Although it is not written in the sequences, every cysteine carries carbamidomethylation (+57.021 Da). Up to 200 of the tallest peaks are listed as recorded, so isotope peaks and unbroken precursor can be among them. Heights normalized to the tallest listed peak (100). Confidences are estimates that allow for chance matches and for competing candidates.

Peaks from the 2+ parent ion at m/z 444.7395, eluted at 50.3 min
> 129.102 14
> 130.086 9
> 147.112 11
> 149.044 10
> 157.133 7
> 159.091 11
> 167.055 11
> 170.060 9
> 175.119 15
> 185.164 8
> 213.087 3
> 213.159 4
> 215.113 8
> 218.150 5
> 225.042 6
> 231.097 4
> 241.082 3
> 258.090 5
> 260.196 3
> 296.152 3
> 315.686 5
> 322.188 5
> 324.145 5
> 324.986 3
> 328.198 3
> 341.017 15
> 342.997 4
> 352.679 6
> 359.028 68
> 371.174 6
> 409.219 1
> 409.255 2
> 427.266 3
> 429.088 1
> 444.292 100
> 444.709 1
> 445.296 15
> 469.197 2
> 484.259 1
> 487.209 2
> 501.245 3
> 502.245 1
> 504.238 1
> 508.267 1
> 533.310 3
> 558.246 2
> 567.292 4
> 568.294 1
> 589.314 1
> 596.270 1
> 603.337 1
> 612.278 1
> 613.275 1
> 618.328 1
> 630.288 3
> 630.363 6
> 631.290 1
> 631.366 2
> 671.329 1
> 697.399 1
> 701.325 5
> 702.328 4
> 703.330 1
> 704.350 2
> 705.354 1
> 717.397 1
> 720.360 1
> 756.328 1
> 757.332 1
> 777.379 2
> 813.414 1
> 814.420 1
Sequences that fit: {"ALHWYAK": "firm, 99%"}
Modified residues: none
Molecular formula: C44H61N11O9
Monoisotopic mass: 887.4654 Da
Precursor error: -1.0 ppm
Explained intensity: 17%
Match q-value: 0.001
Precursor neutral mass: 887.464 Da
Stretches of unproven order: none
Explained peaks: y(1)-H2O+ at 129.102; y(1)-NH3+ at 130.086; y(1)+ at 147.112; a(2)+ at 157.133; W immonium at 159.091; y(2)+ at 218.150; b(3)+ at 322.188; y(5)++ at 352.679; y(6)++ at 409.219; b(4)+ at 508.267; y(4)+ at 567.292; y(4)+ isotope at 568.294; b(5)+ at 671.329; y(5)+ at 704.350; y(5)+ isotope at 705.354

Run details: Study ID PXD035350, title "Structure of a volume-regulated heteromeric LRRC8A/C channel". The study's record names Homo sapiens and Mus musculus. The protease here was trypsin. Data were collected on Orbitrap Exploris 480.